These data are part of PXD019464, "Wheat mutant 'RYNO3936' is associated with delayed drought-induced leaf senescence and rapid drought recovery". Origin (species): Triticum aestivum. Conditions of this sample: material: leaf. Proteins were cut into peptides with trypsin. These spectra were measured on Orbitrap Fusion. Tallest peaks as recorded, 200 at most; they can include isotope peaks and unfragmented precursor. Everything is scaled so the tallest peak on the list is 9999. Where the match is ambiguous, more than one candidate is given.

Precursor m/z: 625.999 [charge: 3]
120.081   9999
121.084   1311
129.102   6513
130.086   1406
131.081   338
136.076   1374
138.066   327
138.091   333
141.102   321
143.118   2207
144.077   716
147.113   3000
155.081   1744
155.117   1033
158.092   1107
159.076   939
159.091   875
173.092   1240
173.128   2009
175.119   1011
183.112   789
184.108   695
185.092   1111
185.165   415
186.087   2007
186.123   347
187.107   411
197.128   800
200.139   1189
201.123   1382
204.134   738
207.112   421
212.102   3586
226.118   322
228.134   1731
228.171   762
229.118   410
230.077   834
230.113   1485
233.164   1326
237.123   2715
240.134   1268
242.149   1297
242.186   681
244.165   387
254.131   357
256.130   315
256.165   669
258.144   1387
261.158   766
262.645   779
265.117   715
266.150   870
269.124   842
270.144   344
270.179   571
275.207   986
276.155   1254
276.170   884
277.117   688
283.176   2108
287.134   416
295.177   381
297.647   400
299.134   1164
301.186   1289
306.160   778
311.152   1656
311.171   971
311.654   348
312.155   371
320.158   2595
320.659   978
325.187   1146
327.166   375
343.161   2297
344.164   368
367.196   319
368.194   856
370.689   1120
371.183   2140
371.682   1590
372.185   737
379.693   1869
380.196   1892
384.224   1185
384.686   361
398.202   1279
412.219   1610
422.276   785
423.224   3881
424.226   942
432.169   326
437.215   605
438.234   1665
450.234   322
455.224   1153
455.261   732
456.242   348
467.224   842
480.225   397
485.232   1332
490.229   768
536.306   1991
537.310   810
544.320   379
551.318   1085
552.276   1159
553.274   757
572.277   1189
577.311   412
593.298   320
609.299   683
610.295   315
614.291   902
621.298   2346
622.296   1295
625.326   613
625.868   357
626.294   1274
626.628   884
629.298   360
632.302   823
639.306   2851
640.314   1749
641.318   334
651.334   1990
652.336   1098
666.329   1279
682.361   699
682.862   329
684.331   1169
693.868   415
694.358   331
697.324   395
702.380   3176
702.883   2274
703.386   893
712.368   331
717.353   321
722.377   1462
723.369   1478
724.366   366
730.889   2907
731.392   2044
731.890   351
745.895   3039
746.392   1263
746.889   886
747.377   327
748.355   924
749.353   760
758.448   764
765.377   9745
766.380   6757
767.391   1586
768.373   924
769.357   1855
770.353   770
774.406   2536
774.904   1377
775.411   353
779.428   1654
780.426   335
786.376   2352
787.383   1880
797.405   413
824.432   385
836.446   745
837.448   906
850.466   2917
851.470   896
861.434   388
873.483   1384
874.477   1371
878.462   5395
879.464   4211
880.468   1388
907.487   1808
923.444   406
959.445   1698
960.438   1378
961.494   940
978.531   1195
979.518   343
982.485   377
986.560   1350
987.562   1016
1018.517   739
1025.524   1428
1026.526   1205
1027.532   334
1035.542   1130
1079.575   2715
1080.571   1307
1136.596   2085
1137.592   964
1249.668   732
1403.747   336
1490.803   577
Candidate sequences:
* AGTVSPNITQAID(+57.02)EFKK, probability 0.40
* (+57.02)-AGTVSPNITQAIDEFKK, probability 0.25
Same sequence; the site is what is uncertain.
Fragment ions, taking the likeliest candidate: 120.081 imm(F), 121.084 imm(F) isotope, 129.102 y1-H2O, 130.086 y1-NH3, 147.113 y1, 212.102 b3-H2O, 230.113 b3, 240.134 int. GTV-H2O, 258.144 int. GTV, 275.207 y2, 299.134 int. SPN, 311.171 b4-H2O, 325.187 int. PNI, 398.202 b5-H2O, 412.219 int. SPNI, 422.276 y3, 485.232 int. QAID(+57.02), 551.318 y4, 609.299 b7-H2O, 625.326 int. PNITQA, 682.361 y11^2+, 682.862 y11^2+ isotope, 722.377 b8-H2O, 723.369 y5, 724.366 y5 isotope, 730.889 y12^2+, 731.392 y12^2+ isotope, 731.890 y12^2+ 2nd isotope, 774.406 y13^2+, 774.904 y13^2+ isotope, 775.411 y13^2+ 2nd isotope, 836.446 y6, 907.487 y7, 1018.517 y8-NH3, 1035.542 y8, 1136.596 y9, 1137.592 y9 isotope, 1249.668 y10